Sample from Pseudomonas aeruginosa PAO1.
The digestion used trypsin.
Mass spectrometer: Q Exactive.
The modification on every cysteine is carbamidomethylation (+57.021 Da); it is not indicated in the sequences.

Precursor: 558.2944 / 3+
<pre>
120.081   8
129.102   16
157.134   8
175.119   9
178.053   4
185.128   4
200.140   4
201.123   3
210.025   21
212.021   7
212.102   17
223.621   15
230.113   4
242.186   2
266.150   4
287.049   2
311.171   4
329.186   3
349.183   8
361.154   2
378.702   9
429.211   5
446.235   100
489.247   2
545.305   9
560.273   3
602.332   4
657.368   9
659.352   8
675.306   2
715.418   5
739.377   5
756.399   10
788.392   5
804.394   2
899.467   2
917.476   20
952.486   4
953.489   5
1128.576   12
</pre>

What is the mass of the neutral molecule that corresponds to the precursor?
Neutral mass: 1671.861 Da; formula: (m/z − 1.00728) × 3.

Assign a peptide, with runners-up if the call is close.
#1 LKTQMLSDPNVPSSR: firm

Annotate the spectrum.
y1 = 175.119; int LS = 201.123; int PN = 212.102; y4++ = 223.621; int TQ = 230.113; b2 = 242.186; int PNV = 311.171; y3 = 349.183; int TQM = 361.154; y7++ = 378.702; y4-NH3 = 429.211; y4 = 446.235; int KTQM = 489.247; y5 = 545.305; b5 = 602.332; y6 = 659.352; b6 = 715.418; y7-NH3 = 739.377; y7 = 756.399; b8-H2O = 899.467; b8 = 917.476; b10 = 1128.576

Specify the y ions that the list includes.
y1, y3, y4, y5, y6 and y7.

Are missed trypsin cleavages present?
Yes, 1: after K2.

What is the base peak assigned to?
m/z 446.235, ion y4, the last 4 residues (PSSR), charge 1+.